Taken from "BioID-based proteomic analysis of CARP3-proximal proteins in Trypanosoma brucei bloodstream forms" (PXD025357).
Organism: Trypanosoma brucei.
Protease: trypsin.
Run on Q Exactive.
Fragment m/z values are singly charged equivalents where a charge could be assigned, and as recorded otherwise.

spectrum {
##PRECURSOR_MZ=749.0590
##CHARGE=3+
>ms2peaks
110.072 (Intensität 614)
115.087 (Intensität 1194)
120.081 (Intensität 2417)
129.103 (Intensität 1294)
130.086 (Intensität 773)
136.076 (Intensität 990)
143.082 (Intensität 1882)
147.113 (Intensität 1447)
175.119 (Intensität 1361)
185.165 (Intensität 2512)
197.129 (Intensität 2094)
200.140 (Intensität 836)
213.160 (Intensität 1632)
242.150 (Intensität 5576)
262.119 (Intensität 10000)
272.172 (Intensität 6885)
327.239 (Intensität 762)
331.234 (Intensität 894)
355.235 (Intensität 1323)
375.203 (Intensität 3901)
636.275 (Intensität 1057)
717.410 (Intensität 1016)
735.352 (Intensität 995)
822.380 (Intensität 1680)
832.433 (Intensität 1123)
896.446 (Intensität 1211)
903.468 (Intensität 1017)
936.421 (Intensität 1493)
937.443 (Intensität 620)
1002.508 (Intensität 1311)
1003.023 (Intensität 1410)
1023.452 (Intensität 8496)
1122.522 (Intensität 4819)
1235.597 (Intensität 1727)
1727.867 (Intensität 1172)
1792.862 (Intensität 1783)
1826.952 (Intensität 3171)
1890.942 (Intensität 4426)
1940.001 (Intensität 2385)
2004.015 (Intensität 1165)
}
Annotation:
ion	m/z
y1	147.113
y3	331.234
y7	717.410
y8	832.433
y9	903.468
y16++	896.446
y17	1890.942
y18	2004.015
y18++	1002.508
b2	143.082
b3	242.150
b4	355.235
y1-H2O	129.103
y1-NH3	130.086
y16-CH4SO	1727.867
y17-NH3++	937.443
a2	115.087
a4	327.239
immonium H	110.072
immonium Y	136.076
Proposed peptides:
1. AAVIVANHYAM[Oxidation]K[Carbamidomethyl]ADSGLEALK (confidence 20%)
2. AAVIVANH[Carbamidomethyl]YAM[Oxidation]KADSGLEALK (confidence 15%)
3. other (confidence 65%)